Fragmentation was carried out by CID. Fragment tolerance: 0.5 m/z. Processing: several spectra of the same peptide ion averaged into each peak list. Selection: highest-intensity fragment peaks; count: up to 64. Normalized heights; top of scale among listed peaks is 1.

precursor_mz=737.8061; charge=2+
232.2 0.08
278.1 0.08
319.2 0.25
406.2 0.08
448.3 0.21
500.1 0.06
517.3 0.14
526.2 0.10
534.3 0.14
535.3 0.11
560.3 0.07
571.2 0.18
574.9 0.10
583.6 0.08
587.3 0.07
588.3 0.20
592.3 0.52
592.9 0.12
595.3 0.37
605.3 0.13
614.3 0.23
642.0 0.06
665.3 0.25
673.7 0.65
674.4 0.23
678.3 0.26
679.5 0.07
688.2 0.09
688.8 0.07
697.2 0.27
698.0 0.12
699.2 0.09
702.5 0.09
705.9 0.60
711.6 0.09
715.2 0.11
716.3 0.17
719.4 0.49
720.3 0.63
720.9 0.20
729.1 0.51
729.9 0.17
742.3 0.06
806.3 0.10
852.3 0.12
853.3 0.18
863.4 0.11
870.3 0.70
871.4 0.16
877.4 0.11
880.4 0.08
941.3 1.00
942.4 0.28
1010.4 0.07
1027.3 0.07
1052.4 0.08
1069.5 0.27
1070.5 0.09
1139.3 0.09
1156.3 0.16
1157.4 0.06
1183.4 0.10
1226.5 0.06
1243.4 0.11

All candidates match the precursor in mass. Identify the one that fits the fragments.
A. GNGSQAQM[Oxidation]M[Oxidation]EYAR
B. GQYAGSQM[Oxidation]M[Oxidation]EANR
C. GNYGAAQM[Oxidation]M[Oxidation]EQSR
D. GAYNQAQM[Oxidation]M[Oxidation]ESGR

GAYNQAQM[Oxidation]M[Oxidation]ESGR, candidate D.

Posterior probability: 99%
Ion assignments: y2 = 232.2, y3 = 319.2, b4 = 406.2, y4 = 448.3, b5-NH3 = 517.3, b5 = 534.3, b6-H2O = 587.3, b6-NH3 = 588.3, y10++ = 592.3, y5 = 595.3, b6 = 605.3, y11++ = 673.7, b7-H2O = 715.2, b7-NH3 = 716.3, precursor-H2O++ = 729.1, y6 = 742.3, y7-H2O or a8 = 852.3, y7-NH3 = 853.3, b8-NH3 = 863.4, y7 = 870.3, y7 isotope = 871.4, b8 = 880.4, y8 = 941.3, y8 isotope = 942.4, b9-NH3 = 1010.4, b9 = 1027.3, y9-NH3 = 1052.4, y9 = 1069.5, y9 isotope = 1070.5, b10-NH3 = 1139.3, b10 = 1156.3, b10 isotope = 1157.4, y10 = 1183.4, b11-NH3 = 1226.5, b11 = 1243.4